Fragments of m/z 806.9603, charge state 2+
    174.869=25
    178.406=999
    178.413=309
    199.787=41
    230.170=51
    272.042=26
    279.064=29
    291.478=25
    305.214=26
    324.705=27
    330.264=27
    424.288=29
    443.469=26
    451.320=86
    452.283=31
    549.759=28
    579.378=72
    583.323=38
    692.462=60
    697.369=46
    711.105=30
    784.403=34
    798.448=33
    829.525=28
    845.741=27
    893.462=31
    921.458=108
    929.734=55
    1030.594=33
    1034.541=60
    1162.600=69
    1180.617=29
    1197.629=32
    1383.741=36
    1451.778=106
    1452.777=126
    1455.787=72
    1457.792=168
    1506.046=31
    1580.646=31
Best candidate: (+304.21)-FMNSHLQK(+304.21)
ID confidence: 0.99
Could also be: none
Formula: C60[13C]14H119N15[15N]4O18S
Theoretical neutral mass: 1611.9052 Da
Share of listed intensity explained: 25%
Bond coverage: 7 of 7
Species: Homo sapiens
Order not shown by the fragments: none
Identified fragments:
b5	921.458
y1	451.320
y2	579.378
b7	1162.600
y3	692.462
b6	1034.541
b3	697.369
b2	583.323
b4	784.403
y6	1030.594
precursor-NH3(2+)	798.448
a5	893.462
b1	452.283
a1	424.288
y4	829.525
cleaved tag	305.214

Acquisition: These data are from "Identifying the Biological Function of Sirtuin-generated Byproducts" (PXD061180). Taxonomy: Homo sapiens. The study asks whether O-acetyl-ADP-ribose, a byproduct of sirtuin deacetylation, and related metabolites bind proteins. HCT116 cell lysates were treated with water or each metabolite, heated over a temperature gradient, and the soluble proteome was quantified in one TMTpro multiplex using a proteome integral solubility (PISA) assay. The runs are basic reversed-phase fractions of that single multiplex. Sample conditions: strain: HCT116; material: cell lysate; extract: soluble fraction after 48-58 °C heat gradient; multiplexed treatments: water control, O-acetyl-ADP-ribose, ADP-ribose, nicotinamide, NAD, AMP (1 mM each). Digestion of the proteins employed trypsin. Acquired on Orbitrap Fusion Lumos with HCD.